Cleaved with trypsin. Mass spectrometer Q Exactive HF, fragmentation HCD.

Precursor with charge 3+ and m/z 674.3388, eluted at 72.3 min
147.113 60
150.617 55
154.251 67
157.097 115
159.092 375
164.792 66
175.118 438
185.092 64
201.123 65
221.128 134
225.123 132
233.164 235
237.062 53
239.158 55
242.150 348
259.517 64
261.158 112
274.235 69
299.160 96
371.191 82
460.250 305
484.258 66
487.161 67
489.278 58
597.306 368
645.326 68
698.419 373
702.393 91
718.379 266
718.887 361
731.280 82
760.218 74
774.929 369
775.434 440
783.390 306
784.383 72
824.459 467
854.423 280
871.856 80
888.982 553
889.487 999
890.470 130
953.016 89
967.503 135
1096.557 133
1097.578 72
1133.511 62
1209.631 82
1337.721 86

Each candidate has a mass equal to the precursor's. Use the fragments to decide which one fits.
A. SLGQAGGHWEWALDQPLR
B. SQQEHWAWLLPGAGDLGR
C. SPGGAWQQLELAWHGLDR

SPGGAWQQLELAWHGLDR (C). Count of matched b and y ions: 3 for A, 4 for B and 11 for C.

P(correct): 0.99
Assignments:
m/z 175.118: y1 +R
m/z 460.250: y4 +GLD
m/z 597.306: y5 +H
m/z 299.160: y5^2
m/z 783.390: y6 +W
m/z 854.423: y7 +A
m/z 967.503: y8 +L
m/z 484.258: y8^2
m/z 1096.557: y9 +E
m/z 1209.631: y10 +L
m/z 645.326: y17^3
m/z 185.092: b2 +SP
m/z 157.097: a2
m/z 371.191: int QLE
m/z 159.092: imm W